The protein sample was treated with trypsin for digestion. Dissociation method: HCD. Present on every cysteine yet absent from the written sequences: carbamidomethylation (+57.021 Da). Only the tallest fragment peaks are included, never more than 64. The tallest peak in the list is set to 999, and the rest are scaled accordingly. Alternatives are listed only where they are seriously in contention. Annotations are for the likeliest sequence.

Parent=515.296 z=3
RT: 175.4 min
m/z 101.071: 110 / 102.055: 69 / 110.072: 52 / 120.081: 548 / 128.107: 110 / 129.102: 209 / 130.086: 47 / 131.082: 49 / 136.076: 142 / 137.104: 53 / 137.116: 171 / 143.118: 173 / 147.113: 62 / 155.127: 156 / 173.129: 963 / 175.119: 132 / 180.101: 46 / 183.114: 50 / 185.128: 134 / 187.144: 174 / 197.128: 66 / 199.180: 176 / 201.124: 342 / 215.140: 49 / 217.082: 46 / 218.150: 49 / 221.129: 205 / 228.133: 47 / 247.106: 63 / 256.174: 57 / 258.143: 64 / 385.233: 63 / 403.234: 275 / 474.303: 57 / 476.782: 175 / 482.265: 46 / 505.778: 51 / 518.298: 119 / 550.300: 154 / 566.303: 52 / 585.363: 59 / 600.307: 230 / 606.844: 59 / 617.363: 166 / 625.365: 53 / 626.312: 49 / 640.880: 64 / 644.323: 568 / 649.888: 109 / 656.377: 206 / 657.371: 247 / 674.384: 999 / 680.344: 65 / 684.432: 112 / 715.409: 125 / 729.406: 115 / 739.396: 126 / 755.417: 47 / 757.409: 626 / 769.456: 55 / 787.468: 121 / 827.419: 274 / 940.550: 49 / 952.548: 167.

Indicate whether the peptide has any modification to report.
Yep: deamidation on Q2.

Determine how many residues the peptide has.
15 amino acid residues.

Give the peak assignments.
147.113 [y1 +K] | 218.150 [y2 +A] | 403.234 [y4 +NA] | 617.363 [y6 +TL] | 674.384 [y7 +G] | 787.468 [y8 +I] | 258.143 [b2 +KQ[Deamidated]] | 644.323 [b6] | 757.409 [b7 +L] | 129.102 [y1-H2O] | 130.086 [y1-NH3] | 201.124 [y2-NH3] | 656.377 [y7-H2O] | 769.456 [y8-H2O] | 385.233 [y8-H2O 2+] | 626.312 [b6-H2O] | 739.396 [b7-H2O] | 505.778 [b10-H2O 2+] | 102.055 [imm E]

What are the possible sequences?
KQ[Deamidated]SLGELIGTLNAAK [0.99]

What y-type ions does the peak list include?
y1, y2, y4, y6, y7 and y8.

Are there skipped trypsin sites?
1 missed, following K1.

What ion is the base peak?
The peak at m/z 674.384 is y7: the last 7 residues (GTLNAAK), charge 1+.

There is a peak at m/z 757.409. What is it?
m/z: 757.409 | Ion: b7 | Description: the first 7 residues (KQSLGEL), charge 1+